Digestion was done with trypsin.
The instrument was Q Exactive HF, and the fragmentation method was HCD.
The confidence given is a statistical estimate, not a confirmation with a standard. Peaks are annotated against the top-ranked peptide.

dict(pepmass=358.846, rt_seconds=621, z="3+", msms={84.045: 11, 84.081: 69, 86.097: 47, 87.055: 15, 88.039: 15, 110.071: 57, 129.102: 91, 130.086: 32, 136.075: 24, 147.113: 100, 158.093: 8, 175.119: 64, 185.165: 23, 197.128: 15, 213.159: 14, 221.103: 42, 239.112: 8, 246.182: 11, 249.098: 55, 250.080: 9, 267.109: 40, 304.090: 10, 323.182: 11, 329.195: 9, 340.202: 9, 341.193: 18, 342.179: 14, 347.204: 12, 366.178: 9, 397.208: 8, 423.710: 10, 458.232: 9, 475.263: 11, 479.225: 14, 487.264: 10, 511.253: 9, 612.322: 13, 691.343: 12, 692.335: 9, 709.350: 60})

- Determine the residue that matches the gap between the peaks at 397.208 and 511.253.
  The spacing of 114.045 matches asparagine (N), whose residue mass is 114.043.

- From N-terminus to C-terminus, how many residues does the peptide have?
  Number of residues: 9.

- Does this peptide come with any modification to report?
  Modifications to report: none.

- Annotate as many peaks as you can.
  147.113 y1+ +K
397.208 y3+ +SY
511.253 y4+ +N
709.350 y6+ +PT
423.710 y7++ +H
366.178 b3+ +VEH
129.102 y1-H2O+
130.086 y1-NH3+
691.343 y6-H2O+
479.225 y8-H2O++
84.045 E-H2O immonium
84.081 K-NH3 immonium
87.055 N immonium
110.071 H immonium
136.075 Y immonium

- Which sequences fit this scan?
  VEHPTNSYK
Probability: 99%